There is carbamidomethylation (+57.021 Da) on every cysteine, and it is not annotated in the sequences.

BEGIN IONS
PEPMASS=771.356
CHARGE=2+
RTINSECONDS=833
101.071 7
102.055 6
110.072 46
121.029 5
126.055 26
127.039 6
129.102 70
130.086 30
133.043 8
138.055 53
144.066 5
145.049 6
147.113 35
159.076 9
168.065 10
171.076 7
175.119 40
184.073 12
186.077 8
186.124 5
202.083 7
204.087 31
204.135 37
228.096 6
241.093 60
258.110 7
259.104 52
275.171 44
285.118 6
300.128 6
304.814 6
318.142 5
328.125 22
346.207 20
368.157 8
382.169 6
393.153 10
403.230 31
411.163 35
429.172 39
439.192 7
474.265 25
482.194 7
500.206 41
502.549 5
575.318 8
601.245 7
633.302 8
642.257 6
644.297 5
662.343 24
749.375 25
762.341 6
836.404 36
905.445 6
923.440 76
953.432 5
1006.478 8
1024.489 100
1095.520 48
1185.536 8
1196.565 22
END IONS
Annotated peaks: {"147.113": "y1 +K", "204.135": "y2 +G", "275.171": "y3 +A", "346.207": "y4 +A", "403.230": "y5 +G", "474.265": "y6 +A", "575.318": "y7 +T", "662.343": "y8 +S", "749.375": "y9 +S", "836.404": "y10 +S", "923.440": "y11 +S", "1024.489": "y12 +T", "1095.520": "y13 +A", "1196.565": "y14 +T", "202.083": "b2 +[+43.0058]-GT", "259.104": "b3 +G", "129.102": "y1-H2O", "130.086": "y1-NH3", "186.124": "y2-H2O", "905.445": "y11-H2O", "1006.478": "y12-H2O", "633.302": "y15-H2O++", "184.073": "b2-H2O", "241.093": "b3-H2O", "328.125": "b4-H2O", "429.172": "b5-H2O", "500.206": "b6-H2O", "762.341": "prec-H2O++", "159.076": "int TG"}
Ranking: {"[+43.0058]-GTGSTATSSSSTAGAAGK": "99%"}
PTMs: carbamylation on the N-terminus
Formula: C58H100N20O29
Explained intensity: 69%

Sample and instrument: Organism of origin: Homo sapiens. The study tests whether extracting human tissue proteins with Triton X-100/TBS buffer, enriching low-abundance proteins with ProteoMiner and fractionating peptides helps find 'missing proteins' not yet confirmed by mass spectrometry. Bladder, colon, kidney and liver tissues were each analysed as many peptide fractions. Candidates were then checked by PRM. Recorded for this sample: material: liver tissue; method: LC-MS/MS, Q Exactive HF. The peptide ions were fragmented by HCD.